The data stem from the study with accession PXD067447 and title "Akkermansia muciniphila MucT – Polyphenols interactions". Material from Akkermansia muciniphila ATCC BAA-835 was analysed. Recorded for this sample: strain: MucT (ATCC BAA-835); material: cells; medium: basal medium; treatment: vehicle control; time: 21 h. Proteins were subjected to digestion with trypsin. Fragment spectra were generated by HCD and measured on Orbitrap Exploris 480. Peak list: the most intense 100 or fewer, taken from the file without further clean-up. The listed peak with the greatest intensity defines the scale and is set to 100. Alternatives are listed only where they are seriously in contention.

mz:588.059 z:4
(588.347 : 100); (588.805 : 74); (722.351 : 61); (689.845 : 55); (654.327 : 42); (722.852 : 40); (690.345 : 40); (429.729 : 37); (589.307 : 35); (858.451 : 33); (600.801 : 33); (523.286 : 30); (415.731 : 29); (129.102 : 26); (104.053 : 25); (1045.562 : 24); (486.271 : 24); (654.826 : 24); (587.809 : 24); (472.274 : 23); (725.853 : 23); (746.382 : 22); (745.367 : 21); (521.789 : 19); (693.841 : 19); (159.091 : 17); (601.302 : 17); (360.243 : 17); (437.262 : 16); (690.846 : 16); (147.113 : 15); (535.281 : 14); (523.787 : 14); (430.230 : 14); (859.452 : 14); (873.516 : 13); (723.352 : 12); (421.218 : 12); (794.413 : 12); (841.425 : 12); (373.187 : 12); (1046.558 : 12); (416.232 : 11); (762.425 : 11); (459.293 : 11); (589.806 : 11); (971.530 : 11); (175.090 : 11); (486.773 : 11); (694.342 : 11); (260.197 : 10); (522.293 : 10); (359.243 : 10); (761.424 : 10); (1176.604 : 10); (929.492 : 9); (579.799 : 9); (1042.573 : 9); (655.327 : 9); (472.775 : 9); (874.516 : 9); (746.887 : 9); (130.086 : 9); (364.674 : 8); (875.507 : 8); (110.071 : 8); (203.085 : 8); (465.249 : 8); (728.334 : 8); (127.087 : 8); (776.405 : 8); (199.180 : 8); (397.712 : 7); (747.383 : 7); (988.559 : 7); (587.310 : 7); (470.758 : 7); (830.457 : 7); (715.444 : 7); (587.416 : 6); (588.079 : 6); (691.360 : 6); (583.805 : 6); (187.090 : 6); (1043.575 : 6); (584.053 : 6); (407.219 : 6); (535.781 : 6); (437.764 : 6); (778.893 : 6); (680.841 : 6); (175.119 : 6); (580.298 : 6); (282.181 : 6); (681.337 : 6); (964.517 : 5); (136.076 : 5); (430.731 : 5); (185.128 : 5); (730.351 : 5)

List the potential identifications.
1) KARMEELLAMMGDGTQKAQLK: 99%

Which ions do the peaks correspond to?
{"689.85": "y13++", "654.33": "y12++", "690.35": "y13++ isotope", "429.73": "b7++", "858.45": "b7+", "523.29": "y10++", "129.10": "y1-H2O+", "104.05": "M immonium", "1045.56": "y10+", "486.27": "b8++", "654.83": "y12++ isotope", "746.38": "y14++", "745.37": "b6+", "521.79": "b9++", "437.26": "y8++", "690.85": "y13++ 2nd isotope", "147.11": "y1+", "523.79": "y10++ isotope", "430.23": "b7++ isotope", "859.45": "b7+ isotope", "873.52": "y8+", "421.22": "b7-NH3++", "794.41": "y15-NH3++", "841.43": "b7-NH3+", "373.19": "b6++", "1046.56": "y10+ isotope", "459.29": "y4+", "971.53": "b8+", "175.09": "int(AM-CO)", "486.77": "b8++ isotope", "260.20": "y2+", "522.29": "b9++ isotope", "1176.60": "y11+", "579.80": "y11-H2O++", "1042.57": "b9+", "655.33": "y12++ 2nd isotope", "874.52": "y8+ isotope", "746.89": "y14++ isotope", "130.09": "y1-NH3+", "364.67": "b6-NH3++", "203.09": "int(AM)", "728.33": "b6-NH3+", "747.38": "y14++ 2nd isotope", "830.46": "a7+", "715.44": "y6+", "583.81": "parent-NH3++++", "1043.58": "b9+ isotope", "584.05": "parent-NH3++++ isotope", "437.76": "y8++ isotope", "680.84": "y13-H2O++", "580.30": "y11-H2O++ isotope", "681.34": "y13-H2O++ isotope", "430.73": "b7++ 2nd isotope", "185.13": "int(LA)"}